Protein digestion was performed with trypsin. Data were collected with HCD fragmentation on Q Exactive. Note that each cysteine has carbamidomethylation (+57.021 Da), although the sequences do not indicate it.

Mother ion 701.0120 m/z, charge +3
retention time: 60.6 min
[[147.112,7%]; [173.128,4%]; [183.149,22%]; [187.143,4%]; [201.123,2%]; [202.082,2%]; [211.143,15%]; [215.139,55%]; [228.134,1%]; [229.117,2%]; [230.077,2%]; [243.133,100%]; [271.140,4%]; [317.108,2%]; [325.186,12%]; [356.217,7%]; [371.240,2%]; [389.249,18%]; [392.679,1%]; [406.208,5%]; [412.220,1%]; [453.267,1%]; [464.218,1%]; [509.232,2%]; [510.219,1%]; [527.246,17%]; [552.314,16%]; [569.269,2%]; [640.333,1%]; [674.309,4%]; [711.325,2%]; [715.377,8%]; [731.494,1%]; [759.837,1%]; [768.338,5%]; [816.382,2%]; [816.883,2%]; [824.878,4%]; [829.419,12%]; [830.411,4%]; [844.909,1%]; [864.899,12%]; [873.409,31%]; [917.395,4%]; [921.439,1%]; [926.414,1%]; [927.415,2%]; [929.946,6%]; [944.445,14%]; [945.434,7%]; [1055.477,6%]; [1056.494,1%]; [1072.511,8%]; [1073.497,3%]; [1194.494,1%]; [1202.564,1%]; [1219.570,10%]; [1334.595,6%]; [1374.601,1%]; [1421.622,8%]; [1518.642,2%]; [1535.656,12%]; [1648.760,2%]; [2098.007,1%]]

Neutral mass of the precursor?
2100.014 Da, found by subtracting 1.00728 from the m/z and multiplying the difference by 3.

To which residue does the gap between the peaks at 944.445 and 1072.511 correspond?
Taking the difference yields 128.066, in agreement with glutamine (Q), residue mass 128.059.

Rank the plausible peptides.
1. LEIPLNSDFQDNYYK[GG]K | 99%

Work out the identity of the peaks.
y1 at 147.11, internal IP-CO at 183.15, internal NS at 202.08, internal IP at 211.14, a2 at 215.14, internal LN at 228.13, internal DN at 230.08, b2 at 243.13, internal NSD at 317.11, internal PLN at 325.19, b3 at 356.22, y2-H2O at 371.24, y2 at 389.25, internal YK[GG] at 406.21, internal PLNS at 412.22, b4 at 453.27, y6-NH3 2+ at 464.22, internal PLNSD at 527.25, y3 at 552.31, internal YYK[GG] at 569.27, internal PLNSDF at 674.31, y10 2+ at 711.33, y4 at 715.38, y11-NH3 2+ at 759.84, y11 2+ at 768.34, y12 2+ at 824.88, y5 at 829.42, y13-NH3 2+ at 864.90, y13 2+ at 873.41, y14-NH3 2+ at 921.44, y6-NH3 at 927.42, y14 2+ at 929.95, y6 at 944.45, y7-NH3 at 1055.48, y7 at 1072.51, y8 at 1219.57, y9 at 1334.60, y10 at 1421.62, y11-NH3 at 1518.64, y11 at 1535.66, y12 at 1648.76

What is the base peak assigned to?
Identity of m/z 243.133: b2 - the first 2 residues (LE), charge 1+.

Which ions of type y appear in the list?
y1, y2, y3, y4, y5, y6, y7, y8, y9, y10, y11, y12, y13 and y14.

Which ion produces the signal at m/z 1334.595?
m/z 1334.595: y9, the last 9 residues (DFQDNYYKK), charge 1+.